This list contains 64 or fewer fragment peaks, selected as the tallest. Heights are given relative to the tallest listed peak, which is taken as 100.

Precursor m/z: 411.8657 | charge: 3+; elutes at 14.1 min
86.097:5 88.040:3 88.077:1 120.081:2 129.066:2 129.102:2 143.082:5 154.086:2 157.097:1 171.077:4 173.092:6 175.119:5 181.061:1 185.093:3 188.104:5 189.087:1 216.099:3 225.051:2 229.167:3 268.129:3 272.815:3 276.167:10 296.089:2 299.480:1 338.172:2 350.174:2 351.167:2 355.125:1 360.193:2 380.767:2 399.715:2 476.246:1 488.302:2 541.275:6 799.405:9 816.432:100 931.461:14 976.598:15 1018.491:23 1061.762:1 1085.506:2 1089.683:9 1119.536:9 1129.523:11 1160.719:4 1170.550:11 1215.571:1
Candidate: NTSDPSRAETR
How sure: 99%
PTMs: none | Chemical formula: C47H80N18O21 | Intensity explained: 65% | Cleavages seen: 8 of 10 | From protein: Nuclear receptor coactivator 2 (NCOA2, Q15596) | Protein positions: 7-17 | Species: Homo sapiens | Observed mass: 1232.575 Da
What each peak is: [(88.040, "Imm-D"), (157.097, "internal PS-CO"), (171.077, "internal TS-H2O"), (175.119, "y(1)"), (185.093, "internal PS"), (188.104, "a(2)"), (189.087, "internal TS"), (216.099, "b(2)"), (276.167, "y(2)"), (360.193, "y(6)^2"), (399.715, "y(7)-H2O^2"), (476.246, "y(4)"), (541.275, "internal PSRAE"), (799.405, "y(7)-NH3"), (816.432, "y(7)"), (931.461, "y(8)"), (1018.491, "y(9)"), (1119.536, "y(10)")]

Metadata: The sample originates from Homo sapiens. Tissue or cell lysis in CHAPS buffer, MHC I immunoprecipitation with W6/32 antibody beads, acid elution, C18 stage-tip peptide isolation; nanoLC-MS/MS on Orbitrap (Q Exactive HF / HF-X), positive mode, data-dependent acquisition. No protease was used to prepare these peptides.